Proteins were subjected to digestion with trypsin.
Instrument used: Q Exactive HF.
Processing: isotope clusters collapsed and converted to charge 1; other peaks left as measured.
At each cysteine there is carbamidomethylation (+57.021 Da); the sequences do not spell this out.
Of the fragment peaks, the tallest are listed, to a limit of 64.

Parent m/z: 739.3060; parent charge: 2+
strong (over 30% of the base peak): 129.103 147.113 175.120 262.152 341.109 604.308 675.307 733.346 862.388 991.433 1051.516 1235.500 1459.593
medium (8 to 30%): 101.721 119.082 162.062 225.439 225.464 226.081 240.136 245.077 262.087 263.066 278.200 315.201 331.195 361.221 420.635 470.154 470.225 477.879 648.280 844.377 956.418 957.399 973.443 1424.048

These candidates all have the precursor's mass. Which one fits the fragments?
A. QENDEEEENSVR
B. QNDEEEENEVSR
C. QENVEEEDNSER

QNDEEEENEVSR, labeled B. Ion types: b and y; matched: 6 for A, 8 for B and 1 for C.

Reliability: 99%
Matched peaks:
- 991.433: y8
- 862.388: y7
- 175.120: y1
- 604.308: y5
- 262.152: y2
- 733.346: y6
- 341.109: b3-NH3
- 1235.500: y10
- 226.081: b2-NH3
- 361.221: y3
- 844.377: y7-H2O
- 245.077: DE internal
- 470.154: b4-NH3